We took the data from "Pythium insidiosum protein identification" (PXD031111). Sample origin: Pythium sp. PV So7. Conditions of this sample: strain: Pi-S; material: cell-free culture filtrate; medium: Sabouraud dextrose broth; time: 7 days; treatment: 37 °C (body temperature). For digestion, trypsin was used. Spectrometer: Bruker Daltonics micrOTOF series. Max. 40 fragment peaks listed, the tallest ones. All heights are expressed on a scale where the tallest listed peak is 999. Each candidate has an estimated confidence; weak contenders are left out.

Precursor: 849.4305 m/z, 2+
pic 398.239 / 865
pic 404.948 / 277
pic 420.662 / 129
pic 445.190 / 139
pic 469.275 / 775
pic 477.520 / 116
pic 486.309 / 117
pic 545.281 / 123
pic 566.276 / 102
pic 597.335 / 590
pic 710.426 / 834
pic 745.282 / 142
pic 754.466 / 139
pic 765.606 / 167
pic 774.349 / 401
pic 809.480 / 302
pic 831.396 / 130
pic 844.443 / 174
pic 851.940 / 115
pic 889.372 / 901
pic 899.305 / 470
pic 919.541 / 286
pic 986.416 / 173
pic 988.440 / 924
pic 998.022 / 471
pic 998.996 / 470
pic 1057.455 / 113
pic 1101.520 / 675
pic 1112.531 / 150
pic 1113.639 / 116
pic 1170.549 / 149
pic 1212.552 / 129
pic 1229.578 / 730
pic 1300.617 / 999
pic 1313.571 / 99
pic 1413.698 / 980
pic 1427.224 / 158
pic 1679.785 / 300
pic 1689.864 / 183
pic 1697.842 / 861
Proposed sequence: (+57.02)-VQLAQLVDGGDWDPK
Assignment confidence: fair, 75%
Measured neutral mass: 1696.846 Da
Peak assignments:
b3: 398.239
y8^2: 445.190
b4: 469.275
y4: 545.281
b5: 597.335
b6: 710.426
y7: 774.349
b7: 809.480
y8: 889.372
y9: 988.440
y10: 1101.520
y11-17: 1212.552
y11: 1229.578
y12: 1300.617
y13: 1413.698
parent: 1697.842